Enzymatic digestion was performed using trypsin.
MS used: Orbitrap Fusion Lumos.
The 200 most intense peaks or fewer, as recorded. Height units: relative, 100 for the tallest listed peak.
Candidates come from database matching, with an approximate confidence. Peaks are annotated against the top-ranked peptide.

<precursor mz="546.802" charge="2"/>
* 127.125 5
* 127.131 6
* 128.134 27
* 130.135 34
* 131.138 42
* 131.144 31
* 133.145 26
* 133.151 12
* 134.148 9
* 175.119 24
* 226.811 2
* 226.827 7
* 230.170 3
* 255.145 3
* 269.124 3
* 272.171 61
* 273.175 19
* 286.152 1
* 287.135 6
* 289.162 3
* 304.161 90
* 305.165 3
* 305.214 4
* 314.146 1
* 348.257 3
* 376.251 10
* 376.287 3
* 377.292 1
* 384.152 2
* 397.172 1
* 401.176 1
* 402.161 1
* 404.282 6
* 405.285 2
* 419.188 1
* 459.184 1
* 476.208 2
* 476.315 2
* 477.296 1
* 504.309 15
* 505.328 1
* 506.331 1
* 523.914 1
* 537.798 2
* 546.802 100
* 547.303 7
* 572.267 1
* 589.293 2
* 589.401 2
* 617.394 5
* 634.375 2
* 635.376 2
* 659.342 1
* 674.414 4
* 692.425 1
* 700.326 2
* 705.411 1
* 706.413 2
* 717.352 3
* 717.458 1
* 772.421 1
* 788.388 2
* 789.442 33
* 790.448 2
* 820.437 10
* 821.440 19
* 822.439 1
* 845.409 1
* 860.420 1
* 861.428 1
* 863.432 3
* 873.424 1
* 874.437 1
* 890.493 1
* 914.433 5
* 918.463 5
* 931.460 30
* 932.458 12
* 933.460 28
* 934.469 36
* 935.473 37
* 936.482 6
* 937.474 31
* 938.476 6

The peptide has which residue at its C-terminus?
That is arginine (R).

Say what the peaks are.
y1 175.119, y2 304.161, y3 419.188, y4 476.208, y5 589.293, y6 717.352, b1 376.251, b2 504.309, b3 617.394, b4 674.414, b5 789.442, y2-H2O 286.152, y2-NH3 287.135, y3-H2O 401.176, y3-NH3 402.161, y4-NH3 459.184, y5-NH3 572.267, y6-NH3 700.326, b5-NH3 772.421, a1 348.257, a2 476.315, a3 589.401, parent-H2O++ 537.798, parent++ 546.802, whole tag 305.214, reporter 127.125, reporter 127.131, reporter 128.134, reporter 130.135, reporter 131.138, reporter 131.144, reporter 133.145, reporter 133.151, reporter 134.148, y2 13C 305.165, parent++ 13C 547.303, b5 13C 790.448

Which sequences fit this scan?
(+304.21)-AQLGDER
ID confidence: 99%

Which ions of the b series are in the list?
b1, b2, b3, b4 and b5.